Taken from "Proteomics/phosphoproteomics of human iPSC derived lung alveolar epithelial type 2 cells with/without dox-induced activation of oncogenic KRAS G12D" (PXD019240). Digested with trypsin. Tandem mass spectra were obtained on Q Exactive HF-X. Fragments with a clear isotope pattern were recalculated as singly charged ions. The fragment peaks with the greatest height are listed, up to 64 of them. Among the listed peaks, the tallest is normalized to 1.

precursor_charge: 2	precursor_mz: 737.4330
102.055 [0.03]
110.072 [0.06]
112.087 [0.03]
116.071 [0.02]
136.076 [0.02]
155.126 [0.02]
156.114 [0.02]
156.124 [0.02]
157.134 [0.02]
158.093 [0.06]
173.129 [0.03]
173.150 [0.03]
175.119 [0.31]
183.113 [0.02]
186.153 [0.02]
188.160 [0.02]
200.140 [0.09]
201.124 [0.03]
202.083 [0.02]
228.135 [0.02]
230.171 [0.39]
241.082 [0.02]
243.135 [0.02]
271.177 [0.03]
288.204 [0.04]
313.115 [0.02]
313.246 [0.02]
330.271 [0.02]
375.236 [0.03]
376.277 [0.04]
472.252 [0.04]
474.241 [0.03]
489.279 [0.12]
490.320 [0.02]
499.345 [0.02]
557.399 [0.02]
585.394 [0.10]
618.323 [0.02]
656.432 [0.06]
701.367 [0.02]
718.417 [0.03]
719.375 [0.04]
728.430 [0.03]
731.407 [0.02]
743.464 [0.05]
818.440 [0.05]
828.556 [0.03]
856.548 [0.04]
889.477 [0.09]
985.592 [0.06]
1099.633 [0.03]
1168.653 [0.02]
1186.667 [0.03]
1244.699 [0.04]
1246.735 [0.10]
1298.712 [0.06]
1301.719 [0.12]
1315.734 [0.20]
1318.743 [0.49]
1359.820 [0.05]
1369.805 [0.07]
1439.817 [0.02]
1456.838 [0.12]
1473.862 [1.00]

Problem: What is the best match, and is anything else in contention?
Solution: NLK[+229.1629]ASLENSLR [very high, 99%]

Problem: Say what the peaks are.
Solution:
* 175.119 = y1
* 288.204 = y2
* 375.236 = y3
* 489.279 = y4
* 618.323 = y5
* 731.407 = y6
* 818.440 = y7
* 889.477 = y8
* 1246.735 = y9
* 1359.820 = y10
* 228.135 = b2
* 585.394 = b3
* 656.432 = b4
* 743.464 = b5
* 856.548 = b6
* 985.592 = b7
* 1099.633 = b8
* 1186.667 = b9
* 158.093 = y1-NH3
* 271.177 = y2-NH3
* 472.252 = y4-NH3
* 1168.653 = b9-H2O
* 200.140 = a2
* 557.399 = a3
* 828.556 = a6
* 728.430 = precursor-H2O^2
* 1473.862 = precursor
* 102.055 = immonium E
* 112.087 = immonium R-NH3
* 230.171 = whole tag

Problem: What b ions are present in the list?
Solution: b2, b3, b4, b5, b6, b7, b8 and b9.

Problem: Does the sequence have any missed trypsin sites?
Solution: 1 missed, following K3.

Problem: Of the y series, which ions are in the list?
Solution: y1, y2, y3, y4, y5, y6, y7, y8, y9 and y10.